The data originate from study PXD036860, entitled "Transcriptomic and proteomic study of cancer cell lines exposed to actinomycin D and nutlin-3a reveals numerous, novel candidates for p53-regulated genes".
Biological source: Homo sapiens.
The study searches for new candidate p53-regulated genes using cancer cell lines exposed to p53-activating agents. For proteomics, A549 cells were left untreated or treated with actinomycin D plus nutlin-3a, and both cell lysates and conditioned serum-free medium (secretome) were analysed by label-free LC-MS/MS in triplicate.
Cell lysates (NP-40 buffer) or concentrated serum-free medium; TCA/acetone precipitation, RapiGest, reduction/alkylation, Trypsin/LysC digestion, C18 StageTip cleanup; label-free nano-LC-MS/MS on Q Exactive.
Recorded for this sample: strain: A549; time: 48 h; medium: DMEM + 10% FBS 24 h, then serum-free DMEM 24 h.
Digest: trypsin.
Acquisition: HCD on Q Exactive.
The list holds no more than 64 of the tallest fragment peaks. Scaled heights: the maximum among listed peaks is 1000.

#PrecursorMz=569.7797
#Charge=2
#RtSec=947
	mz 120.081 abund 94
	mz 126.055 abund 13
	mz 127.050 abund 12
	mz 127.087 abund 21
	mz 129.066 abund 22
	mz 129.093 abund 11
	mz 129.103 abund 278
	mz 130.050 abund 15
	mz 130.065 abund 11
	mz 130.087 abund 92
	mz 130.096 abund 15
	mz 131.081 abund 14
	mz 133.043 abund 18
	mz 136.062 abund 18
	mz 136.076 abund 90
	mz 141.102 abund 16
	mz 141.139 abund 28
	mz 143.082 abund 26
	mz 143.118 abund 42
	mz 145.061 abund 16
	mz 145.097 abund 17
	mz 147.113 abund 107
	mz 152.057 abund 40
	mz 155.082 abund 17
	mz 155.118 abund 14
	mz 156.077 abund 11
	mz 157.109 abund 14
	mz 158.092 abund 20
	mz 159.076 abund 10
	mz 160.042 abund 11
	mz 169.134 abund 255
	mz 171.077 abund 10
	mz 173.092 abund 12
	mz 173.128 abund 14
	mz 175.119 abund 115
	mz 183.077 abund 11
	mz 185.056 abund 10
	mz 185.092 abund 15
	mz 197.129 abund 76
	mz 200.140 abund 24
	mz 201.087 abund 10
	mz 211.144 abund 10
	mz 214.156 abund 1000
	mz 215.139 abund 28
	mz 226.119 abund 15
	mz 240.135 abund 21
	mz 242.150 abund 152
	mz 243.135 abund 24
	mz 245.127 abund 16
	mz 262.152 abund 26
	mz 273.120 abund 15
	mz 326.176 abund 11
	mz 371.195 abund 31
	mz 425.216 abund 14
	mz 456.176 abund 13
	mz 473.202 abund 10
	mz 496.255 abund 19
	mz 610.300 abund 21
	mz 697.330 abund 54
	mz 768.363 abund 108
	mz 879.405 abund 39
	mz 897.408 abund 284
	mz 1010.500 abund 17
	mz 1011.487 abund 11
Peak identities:
175.119: y(1) +R
262.152: y(2) +S
425.216: y(3) +Y
496.255: y(4) +A
610.300: y(5) +N
697.330: y(6) +S
768.363: y(7) +A
897.408: y(8) +E
1010.500: y(9) +I
129.066: b(1) +(cam)-A
242.150: b(2) +I
371.195: b(3) +E
157.109: y(1)-H2O
158.092: y(1)-NH3
245.127: y(2)-NH3
879.405: y(8)-H2O
214.156: a(2)
131.081: internal AS-CO
159.076: internal AS
173.092: internal EA-CO
183.077: internal EA-H2O
201.087: internal EA
215.139: internal IE-CO
243.135: internal IE
273.120: internal ASN
136.076: imm(Y)
Proposed peptides:
#1 (cam)-AIEASNAYSR: 0.85
Calculated mass: 1137.5415 Da | Intensity explained: 60% | Bond coverage: 9 of 9 | Source protein: Laminin subunit alpha-5 (LAMA5, O15230) | Position in protein: 2518-2527 | Protein's organism: Homo sapiens | Stretches of unproven order: none